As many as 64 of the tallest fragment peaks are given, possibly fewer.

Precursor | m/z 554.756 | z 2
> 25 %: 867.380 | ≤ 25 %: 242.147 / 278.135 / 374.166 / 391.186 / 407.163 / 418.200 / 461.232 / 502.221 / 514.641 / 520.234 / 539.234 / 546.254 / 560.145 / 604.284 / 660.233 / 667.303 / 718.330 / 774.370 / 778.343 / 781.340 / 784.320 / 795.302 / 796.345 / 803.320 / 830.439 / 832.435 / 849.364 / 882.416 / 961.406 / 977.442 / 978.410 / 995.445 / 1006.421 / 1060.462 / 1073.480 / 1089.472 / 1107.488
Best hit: LQAEFESER, strong, 90%
Calculated monoisotopic mass: 1107.5197 Da | Bonds covered: 6 of 8 | Species: Periconia digitata | Measured neutral mass: 1107.497 Da
Peak identities: 242.147 = b2; 374.166 = y3-NH3; 391.186 = y3; 502.221 = y4-H2O; 520.234 = y4; 546.254 = parent-NH3^2; 667.303 = y5; 718.330 = b6; 778.343 = y6-H2O; 796.345 = y6; 849.364 = y7-H2O; 867.380 = y7; 977.442 = y8-H2O; 978.410 = y8-NH3; 995.445 = y8

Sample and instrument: Source species: Periconia digitata. Sample details: strain: Y3 (CNCM I-4278); material: mycelium. Proteolysis: trypsin. These spectra were measured on timsTOF Pro.